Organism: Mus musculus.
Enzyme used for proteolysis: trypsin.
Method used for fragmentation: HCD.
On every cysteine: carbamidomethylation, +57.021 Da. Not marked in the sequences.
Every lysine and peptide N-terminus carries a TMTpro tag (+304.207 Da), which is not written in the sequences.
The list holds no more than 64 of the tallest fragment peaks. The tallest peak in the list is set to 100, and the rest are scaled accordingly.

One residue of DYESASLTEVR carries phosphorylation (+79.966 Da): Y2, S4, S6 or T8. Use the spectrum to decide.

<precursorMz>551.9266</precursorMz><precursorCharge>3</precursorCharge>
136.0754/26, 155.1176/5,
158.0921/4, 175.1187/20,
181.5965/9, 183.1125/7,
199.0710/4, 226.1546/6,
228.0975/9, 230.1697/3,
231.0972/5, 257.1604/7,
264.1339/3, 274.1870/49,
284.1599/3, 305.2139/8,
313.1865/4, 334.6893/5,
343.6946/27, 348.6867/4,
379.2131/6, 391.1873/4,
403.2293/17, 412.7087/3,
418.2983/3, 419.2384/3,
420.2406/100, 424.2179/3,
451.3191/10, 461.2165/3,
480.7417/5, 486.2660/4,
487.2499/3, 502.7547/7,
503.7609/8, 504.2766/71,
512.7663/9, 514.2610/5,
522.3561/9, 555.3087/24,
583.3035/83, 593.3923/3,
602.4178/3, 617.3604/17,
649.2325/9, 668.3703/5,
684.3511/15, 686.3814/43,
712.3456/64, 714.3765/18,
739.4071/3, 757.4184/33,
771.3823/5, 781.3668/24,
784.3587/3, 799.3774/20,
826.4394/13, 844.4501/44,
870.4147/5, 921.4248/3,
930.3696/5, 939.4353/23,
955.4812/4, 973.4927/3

The assignment to S6 agrees with y6 at 784.3587, b4 at 799.3774 and b5 at 870.4147, while the assignment to S4 does not. The modification must be on S6, not on T8, to fit y4 at 504.2766 and y5 at 617.3604. The assignment to S6 agrees with b2 at 583.3035, b3 at 712.3456 and b4 at 799.3774, while the assignment to Y2 does not. Modification site S6, peptide DYESAS[Phospho]LTEVR.

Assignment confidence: high, 99%
Interpreted peaks:
m/z 136.0754: Imm-Y
m/z 158.0921: y1-NH3
m/z 175.1187: y1
m/z 231.0972: int. TE
m/z 257.1604: y2-NH3
m/z 274.1870: y2
m/z 305.2139: intact tag
m/z 343.6946: y6-H3PO4²⁺
m/z 379.2131: y7-H3PO4²⁺
m/z 403.2293: y3
m/z 420.2406: b1
m/z 486.2660: y4-H2O
m/z 487.2499: y4-NH3
m/z 504.2766: y4
m/z 555.3087: a2
m/z 583.3035: b2
m/z 617.3604: y5
m/z 684.3511: a3
m/z 686.3814: y6-H3PO4
m/z 712.3456: b3
m/z 757.4184: y7-H3PO4
m/z 771.3823: a4
m/z 781.3668: b4-H2O
m/z 784.3587: y6
m/z 799.3774: b4
m/z 844.4501: y8-H3PO4
m/z 870.4147: b5
m/z 939.4353: b6-H3PO4
m/z 973.4927: y9-H3PO4